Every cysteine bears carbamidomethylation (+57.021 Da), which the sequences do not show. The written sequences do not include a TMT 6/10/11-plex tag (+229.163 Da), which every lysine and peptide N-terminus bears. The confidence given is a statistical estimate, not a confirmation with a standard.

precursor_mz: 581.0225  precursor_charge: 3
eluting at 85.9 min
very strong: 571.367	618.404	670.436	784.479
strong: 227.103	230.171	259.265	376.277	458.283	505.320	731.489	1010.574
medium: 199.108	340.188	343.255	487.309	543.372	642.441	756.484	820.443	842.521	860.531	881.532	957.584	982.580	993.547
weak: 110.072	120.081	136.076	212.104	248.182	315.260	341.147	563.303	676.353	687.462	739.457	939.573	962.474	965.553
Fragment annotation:
* 376.277 = y1 +K
* 505.320 = y2 +E
* 618.404 = y3 +L
* 731.489 = y4 +I
* 860.531 = y5 +E
* 957.584 = y6 +P
* 343.255 = b1 +I
* 458.283 = b2 +D
* 571.367 = b3 +L
* 670.436 = b4 +V
* 784.479 = b5 +N
* 881.532 = b6 +P
* 1010.574 = b7 +E
* 487.309 = y2-18
* 842.521 = y5-18
* 939.573 = y6-18
* 993.547 = b7-17
* 315.260 = a1
* 543.372 = a3
* 642.441 = a4
* 756.484 = a5
* 982.580 = a7
* 199.108 = int(PE-28)
* 212.104 = int(NP)
* 227.103 = int(PE)
* 340.188 = int(PEI)
* 341.147 = int(NPE)
* 230.171 = cleaved tag
Putative peptide: IDLVNPEILEK
Certainty: 99%
PTMs: only the fixed ones
Elemental formula: C74[13C]8H139N15[15N]2O23
Calculated monoisotopic mass: 1740.0439 Da
Intensity explained: 88%
Cleavages seen: 10 of 10
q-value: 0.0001
Protein match: Peptide deformylase 1 (defA, P94462)
Position in protein: 70-80
Organism: Bacillus subtilis

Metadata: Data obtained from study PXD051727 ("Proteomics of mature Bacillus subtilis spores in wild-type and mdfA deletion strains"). Organism: Bacillus subtilis PY79. Conditions of this sample: strain: PY79; material: mature spores; extract: high pH reversed-phase peptide fraction; fraction: 4. The digestion used trypsin. These spectra were measured on Orbitrap Fusion.